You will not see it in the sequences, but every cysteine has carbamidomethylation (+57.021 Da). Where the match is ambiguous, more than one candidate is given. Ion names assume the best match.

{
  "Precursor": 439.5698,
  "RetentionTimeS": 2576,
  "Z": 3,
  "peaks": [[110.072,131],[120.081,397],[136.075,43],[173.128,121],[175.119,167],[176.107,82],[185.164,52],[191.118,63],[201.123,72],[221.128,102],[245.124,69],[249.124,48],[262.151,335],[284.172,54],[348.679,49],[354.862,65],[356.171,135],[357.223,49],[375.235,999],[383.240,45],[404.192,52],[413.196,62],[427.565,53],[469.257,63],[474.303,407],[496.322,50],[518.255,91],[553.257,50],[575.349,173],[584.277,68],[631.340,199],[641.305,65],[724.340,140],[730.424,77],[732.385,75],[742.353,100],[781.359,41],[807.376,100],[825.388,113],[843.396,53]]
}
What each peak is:
- y_1 +R, 175.119
- y_2 +S, 262.151
- y_3 +L, 375.235
- y_4 +V, 474.303
- y_5 +T, 575.349
- b_3 +FAH, 356.171
- b_4 +L, 469.257
- b_5 +D, 584.277
- b_6 +G, 641.305
- b_7 +T, 742.353
- b_8 +T, 843.396
- y_2-NH3, 245.124
- y_3-H2O, 357.223
- b_7-H2O, 724.340
- b_8-H2O, 825.388
- b_8-H2O++, 413.196
- a_2, 191.118
- int. TV-CO, 173.128
- int. TV, 201.123
- immonium H, 110.072
- immonium F, 120.081
Top hit: FAHLDGTTVLSR
Conf.: secure
Other possibilities: -
Elemental formula: C58H93N17O18; Mass error: -0.7 ppm; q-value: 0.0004; Precursor neutral mass: 1315.688 Da; Termini: one end was not made by the enzyme; Stretches of unproven order: F1-H3

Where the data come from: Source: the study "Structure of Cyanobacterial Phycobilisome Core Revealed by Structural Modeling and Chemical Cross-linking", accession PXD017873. Species of origin: Synechocystis sp. PCC 6803 substr. GT-S. Sample details: treatment: BS3 chemical cross-linking. Cleaved with trypsin. The instrument was Q Exactive HF.